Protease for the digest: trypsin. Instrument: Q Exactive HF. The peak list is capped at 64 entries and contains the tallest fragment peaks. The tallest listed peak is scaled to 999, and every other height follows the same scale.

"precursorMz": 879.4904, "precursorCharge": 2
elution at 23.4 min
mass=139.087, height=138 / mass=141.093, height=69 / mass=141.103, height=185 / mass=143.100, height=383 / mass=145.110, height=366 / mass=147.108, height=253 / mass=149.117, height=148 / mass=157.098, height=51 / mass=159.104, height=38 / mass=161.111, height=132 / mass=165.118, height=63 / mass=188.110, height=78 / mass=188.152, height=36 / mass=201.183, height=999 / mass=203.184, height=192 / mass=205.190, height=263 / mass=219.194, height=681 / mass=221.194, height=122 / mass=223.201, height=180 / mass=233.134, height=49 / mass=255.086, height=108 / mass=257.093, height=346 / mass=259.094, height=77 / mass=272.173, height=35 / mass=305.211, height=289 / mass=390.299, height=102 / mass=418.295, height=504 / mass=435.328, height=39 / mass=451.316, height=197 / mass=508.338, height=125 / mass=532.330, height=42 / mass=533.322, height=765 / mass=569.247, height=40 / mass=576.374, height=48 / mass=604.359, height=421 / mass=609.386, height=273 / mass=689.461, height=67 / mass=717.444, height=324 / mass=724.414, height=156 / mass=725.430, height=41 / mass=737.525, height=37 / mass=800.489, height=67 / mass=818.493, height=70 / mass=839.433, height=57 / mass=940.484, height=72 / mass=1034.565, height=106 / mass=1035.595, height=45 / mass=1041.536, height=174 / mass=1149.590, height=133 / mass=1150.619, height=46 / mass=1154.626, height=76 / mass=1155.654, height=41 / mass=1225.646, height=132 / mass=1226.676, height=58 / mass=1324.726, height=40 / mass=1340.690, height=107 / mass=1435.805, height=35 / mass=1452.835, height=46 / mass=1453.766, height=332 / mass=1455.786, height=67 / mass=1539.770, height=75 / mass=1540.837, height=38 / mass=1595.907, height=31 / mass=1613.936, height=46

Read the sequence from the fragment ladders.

Precursor at m/z 879.4904 and 2+, hence neutral mass 1756.966 Da.

y ladder, starting at 19.018 for water plus a proton, read from the C-terminus:
y1 451.316: +432.298 = K(+304.21)
y2 508.338: +57.022 = G
y3 609.386: +101.048 = T
y4 724.414: +115.028 = D
y5 839.433: +115.019 = D
y6 940.484: +101.051 = T
y7 1041.536: +101.052 = T
y8 1154.626: +113.090 = L/I
y9 1225.646: +71.020 = A
y10 1340.690: +115.044 = D
Remaining mass between the last y ion and MH+: 417.28 = L/I with the terminal +304.21

b series from the N-terminal end, starting value H+ (1.007):
b1 418.295: +417.288 = L/I with the terminal +304.21
b2 533.322: +115.027 = D
b3 604.359: +71.037 = A
b4 717.444: +113.085 = L/I
b5 818.493: +101.049 = T
b7 1034.565: +216.072 = a mass that would fit D + T, or E + S
b8 1149.590: +115.025 = D
Last b ion to MH+ minus water: 590.37 = residues left unassigned

With a calculated mass of 1756.967 Da, (itraq8)-LDAITTDDTGK(itraq8) is the matched peptide. These steps cannot tell L from I.

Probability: 0.99
Peaks accounted for: 305.211 = whole tag; 390.299 = a1; 418.295 = b1; 451.316 = y1; 508.338 = y2; 533.322 = b2; 604.359 = b3; 609.386 = y3; 717.444 = b4; 724.414 = y4; 800.489 = b5-H2O; 818.493 = b5; 839.433 = y5; 940.484 = y6; 1034.565 = b7; 1041.536 = y7; 1149.590 = b8; 1154.626 = y8; 1225.646 = y9; 1340.690 = y10